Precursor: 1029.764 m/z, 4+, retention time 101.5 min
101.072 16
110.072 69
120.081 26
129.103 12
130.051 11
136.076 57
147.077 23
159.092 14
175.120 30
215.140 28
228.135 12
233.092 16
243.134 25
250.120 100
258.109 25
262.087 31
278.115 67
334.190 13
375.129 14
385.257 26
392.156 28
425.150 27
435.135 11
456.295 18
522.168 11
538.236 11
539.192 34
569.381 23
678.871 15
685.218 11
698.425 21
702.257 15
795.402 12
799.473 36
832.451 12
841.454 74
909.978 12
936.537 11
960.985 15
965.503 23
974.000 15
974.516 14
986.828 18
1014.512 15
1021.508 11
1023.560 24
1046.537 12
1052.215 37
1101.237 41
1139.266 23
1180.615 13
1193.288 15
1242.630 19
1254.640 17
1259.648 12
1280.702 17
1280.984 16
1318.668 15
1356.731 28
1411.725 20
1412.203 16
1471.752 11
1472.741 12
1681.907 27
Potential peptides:
1. NYNM(+15.99)YIFPVHWQFGQLDQHPIDGYLSHTELAPLR [99%]
Modified residues: oxidation on M4
Calculated mass: 4114.9788 Da
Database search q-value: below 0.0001
Protein's organism: Homo sapiens
Order taken from the database: N1-Y2, P8-V9, H10-F13, G14-D17, P20-I21, G23-L25, P32-L33
Identified fragments:
101.072 16 immonium Q
110.072 69 immonium H
120.081 26 immonium F
129.103 12 ?
130.051 11 ?
136.076 57 immonium Y
147.077 23 ?
159.092 14 immonium W
175.120 30 y1
215.140 28 int EL-CO
228.135 12 ?
233.092 16 ?
243.134 25 int EL
250.120 100 a2
258.109 25 ?
262.087 31 int NM(+15.99)
278.115 67 b2
334.190 13 int PVH
375.129 14 b3-NH3
385.257 26 y3
392.156 28 b3
425.150 27 int YNM(+15.99)
435.135 11 ?
456.295 18 y4
522.168 11 b4-NH3
538.236 11 int NM(+15.99)YI
539.192 34 b4
569.381 23 y5
678.871 15 y12++
685.218 11 b5-NH3
698.425 21 y6
702.257 15 b5
795.402 12 int PVHWQF
799.473 36 y7
832.451 12 y15-H2O++
841.454 74 y15++
909.978 12 y16++
936.537 11 y8
960.985 15 ?
965.503 23 y17-NH3++
974.000 15 y17++
974.516 14 ?
986.828 18 y25+++
1014.512 15 ?
1021.508 11 ?
1023.560 24 y9
1046.537 12 ?
1052.215 37 y27+++
1101.237 41 y28+++
1139.266 23 ?
1180.615 13 y21++
1193.288 15 y30+++
1242.630 19 ?
1254.640 17 ?
1259.648 12 ?
1280.702 17 ?
1280.984 16 ?
1318.668 15 ?
1356.731 28 y12
1411.725 20 ?
1412.203 16 ?
1471.752 11 y13
1472.741 12 ?
1681.907 27 y15

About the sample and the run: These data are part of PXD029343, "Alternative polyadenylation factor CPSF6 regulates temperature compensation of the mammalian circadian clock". Derived from Homo sapiens. Sample details: strain: U-2 OS; material: cells. The peptides come from proteins digested with trypsin. Note that the data were acquired on Q Exactive HF with HCD fragmentation.